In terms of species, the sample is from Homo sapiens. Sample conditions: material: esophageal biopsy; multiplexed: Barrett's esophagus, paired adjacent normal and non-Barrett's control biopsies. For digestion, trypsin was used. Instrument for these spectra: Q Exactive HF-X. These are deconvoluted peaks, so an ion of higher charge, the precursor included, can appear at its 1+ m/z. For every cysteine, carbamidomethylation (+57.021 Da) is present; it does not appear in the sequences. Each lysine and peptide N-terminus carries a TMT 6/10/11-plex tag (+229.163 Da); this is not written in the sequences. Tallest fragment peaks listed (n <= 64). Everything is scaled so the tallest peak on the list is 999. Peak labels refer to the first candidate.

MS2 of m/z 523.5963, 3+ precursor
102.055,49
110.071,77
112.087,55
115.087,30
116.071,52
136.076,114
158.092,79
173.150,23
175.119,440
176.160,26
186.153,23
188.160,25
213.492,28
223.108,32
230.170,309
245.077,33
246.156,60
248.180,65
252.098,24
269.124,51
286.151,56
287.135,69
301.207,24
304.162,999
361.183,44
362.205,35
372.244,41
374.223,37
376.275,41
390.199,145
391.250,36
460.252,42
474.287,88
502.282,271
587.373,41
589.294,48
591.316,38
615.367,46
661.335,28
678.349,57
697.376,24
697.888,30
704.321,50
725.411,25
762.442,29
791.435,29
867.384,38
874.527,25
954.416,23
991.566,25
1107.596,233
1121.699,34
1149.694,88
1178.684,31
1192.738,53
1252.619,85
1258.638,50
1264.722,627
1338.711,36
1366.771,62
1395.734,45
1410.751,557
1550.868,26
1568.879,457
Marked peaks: 102.055 = Imm-E; 112.087 = Imm-R-NH3; 136.076 = Imm-Y; 158.092 = y1-NH3; 175.119 = y1; 230.170 = cleaved tag; 286.151 = y2-H2O; 287.135 = y2-NH3; 304.162 = y2; 361.183 = y3; 374.223 = b2; 460.252 = y4; 474.287 = a3; 502.282 = b3; 587.373 = a4; 589.294 = y5; 615.367 = b4; 704.321 = y6; 867.384 = y7; 954.416 = y8
Sequence: SGQISYDEVGER, probability 0.99
Mods: only the fixed ones
Calculated mass: 1567.7681 Da
Error: -0.7 ppm
Explained intensity: 45%
Backbone bonds with an ion: 10 of 11
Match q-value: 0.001
Protein: Desmoplakin (DSP, P15924)
Organism: Homo sapiens
Order not shown by the fragments: S1-G2